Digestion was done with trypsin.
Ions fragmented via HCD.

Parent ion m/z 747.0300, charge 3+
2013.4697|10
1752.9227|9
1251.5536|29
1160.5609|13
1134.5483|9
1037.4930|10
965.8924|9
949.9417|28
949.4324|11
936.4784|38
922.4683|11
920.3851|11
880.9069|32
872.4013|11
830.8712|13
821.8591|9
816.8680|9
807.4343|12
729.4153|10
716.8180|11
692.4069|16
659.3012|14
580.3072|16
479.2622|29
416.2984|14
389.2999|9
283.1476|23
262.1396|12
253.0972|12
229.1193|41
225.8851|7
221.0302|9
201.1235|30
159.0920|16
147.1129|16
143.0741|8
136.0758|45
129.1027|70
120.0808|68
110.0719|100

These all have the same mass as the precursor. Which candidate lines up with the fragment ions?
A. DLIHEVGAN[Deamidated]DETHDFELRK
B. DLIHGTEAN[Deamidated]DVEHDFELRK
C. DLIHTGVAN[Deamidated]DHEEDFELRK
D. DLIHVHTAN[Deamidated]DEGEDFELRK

C, i.e. DLIHTGVAN[Deamidated]DHEEDFELRK. b and y ion matches: 9 for A, 9 for B, 14 for C and 10 for D.

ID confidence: firm
Explained peaks:
147.11 → y1
416.30 → y3
692.41 → y5
936.48 → y7
659.30 → y10++
880.91 → y15++
949.43 → y16++
229.12 → b2
479.26 → b4
580.31 → b5
807.43 → b8
922.47 → b9
1037.49 → b10
716.82 → b13++
129.10 → y1-H2O
821.86 → y14-NH3++
872.40 → y15-NH3++
201.12 → a2
110.07 → imm H
120.08 → imm F